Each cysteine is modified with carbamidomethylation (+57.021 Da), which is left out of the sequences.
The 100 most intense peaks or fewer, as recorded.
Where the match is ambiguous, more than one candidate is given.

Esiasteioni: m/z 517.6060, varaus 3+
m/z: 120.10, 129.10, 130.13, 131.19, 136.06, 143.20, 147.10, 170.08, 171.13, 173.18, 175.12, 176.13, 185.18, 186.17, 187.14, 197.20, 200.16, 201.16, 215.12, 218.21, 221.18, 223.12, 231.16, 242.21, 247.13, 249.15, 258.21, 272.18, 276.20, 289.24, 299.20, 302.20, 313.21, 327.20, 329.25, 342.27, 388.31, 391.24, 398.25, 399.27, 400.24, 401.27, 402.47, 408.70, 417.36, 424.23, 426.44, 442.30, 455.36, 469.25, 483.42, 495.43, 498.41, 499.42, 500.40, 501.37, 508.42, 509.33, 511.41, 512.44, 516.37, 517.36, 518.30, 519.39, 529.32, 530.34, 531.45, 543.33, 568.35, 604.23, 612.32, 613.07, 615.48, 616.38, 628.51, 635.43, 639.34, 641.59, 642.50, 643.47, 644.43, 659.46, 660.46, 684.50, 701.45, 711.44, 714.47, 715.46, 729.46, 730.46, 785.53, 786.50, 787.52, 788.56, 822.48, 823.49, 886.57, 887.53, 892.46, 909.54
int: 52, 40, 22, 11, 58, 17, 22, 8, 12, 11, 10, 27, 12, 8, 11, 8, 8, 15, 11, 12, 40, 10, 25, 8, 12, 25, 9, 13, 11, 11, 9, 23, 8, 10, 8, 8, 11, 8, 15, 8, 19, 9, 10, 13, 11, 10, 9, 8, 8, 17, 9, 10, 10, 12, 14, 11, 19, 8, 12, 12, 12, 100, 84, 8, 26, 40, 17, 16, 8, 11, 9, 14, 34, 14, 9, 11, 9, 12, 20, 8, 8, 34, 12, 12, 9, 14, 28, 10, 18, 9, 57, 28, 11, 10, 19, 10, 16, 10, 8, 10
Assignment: KAEAELSYELQAAK
Confidence: 99%
Precursor mass error: -1.7 ppm | Share of listed intensity explained: 27% | Bonds covered: 11 of 13 | Protein: Band 7 domain-containing protein (A0A913WYE1) | Protein positions: 234-247 | Neutral mass: 1549.796 Da
Ion assignments: 147.10 = y(1), 218.21 = y(2), 289.24 = y(3), 417.36 = y(4), 530.34 = y(5), 659.46 = y(6), 822.48 = y(7), 909.54 = y(8), 455.36 = y(8) 2+, 329.25 = b(3), 400.24 = b(4), 529.32 = b(5), 642.50 = b(6), 729.46 = b(7), 892.46 = b(8), 511.41 = b(9) 2+, 129.10 = y(1)-H2O, 272.18 = y(3)-NH3, 200.16 = b(2) or y(2)-H2O, 136.06 = immonium Y, 531.45 = y(5) 13C, 643.47 = b(6) 13C, 660.46 = y(6) 13C, 730.46 = b(7) 13C, 823.49 = y(7) 13C

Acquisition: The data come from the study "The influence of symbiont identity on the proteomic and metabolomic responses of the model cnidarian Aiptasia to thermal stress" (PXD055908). The sample analysed here came from Exaiptasia diaphana. The enzyme used for digestion was trypsin. The peptide ions were fragmented by HCD; the mass spectrometer was Orbitrap Fusion Lumos. Fragments were measured at unit resolution, so match them within 0.5 m/z.